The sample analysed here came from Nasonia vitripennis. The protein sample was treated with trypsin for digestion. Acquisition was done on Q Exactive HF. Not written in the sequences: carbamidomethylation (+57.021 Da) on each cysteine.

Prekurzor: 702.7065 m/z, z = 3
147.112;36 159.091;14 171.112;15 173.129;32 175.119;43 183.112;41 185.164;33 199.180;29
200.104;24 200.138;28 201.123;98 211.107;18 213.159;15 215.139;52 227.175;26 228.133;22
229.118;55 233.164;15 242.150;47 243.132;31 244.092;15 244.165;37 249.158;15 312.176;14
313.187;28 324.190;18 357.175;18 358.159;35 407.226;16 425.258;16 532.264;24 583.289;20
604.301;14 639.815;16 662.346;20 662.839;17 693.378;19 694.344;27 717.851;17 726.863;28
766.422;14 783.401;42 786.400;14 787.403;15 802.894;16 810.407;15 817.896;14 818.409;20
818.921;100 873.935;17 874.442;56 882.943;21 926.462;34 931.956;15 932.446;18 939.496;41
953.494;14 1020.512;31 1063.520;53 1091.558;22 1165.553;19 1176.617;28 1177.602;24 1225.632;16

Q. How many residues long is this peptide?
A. Residues: 17.

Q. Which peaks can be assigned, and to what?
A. 175.119 is y1+ +R | 312.176 is y2+ +H | 425.258 is y3+ +I | 766.422 is y6+ +NQV | 926.462 is y7+ +C | 1063.520 is y8+ +H | 532.264 is y8++ | 1176.617 is y9+ +L | 662.346 is y10++ +F | 726.863 is y11++ +E | 783.401 is y12++ +L | 818.921 is y13++ +A | 882.943 is y14++ +Q | 939.496 is y15++ +L | 229.118 is b2+ +EV | 717.851 is y11-H2O++ | 810.407 is y13-NH3++ | 873.935 is y14-H2O++ | 874.442 is y14-NH3++ | 211.107 is b2-H2O+ | 324.190 is b3-H2O+ | 201.123 is a2+ | 185.164 is int(VL-CO) | 200.138 is int(QV-CO) | 213.159 is int(VL) | 215.139 is int(LE-CO) | 228.133 is int(QV) | 242.150 is int(LQ) | 243.132 is int(LE)

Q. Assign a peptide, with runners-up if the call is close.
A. EVLQALEFLHCNQVIHR, 90%
Further peaks fit a co-eluting peptide: AAGLAGIEQWPYK (2+, m/z 702.37): 147.112 is y1+ | 200.104 is b3+ | 313.187 is b4+ | 407.226 is y3+ | 1020.512 is y8+ | 1091.558 is y9+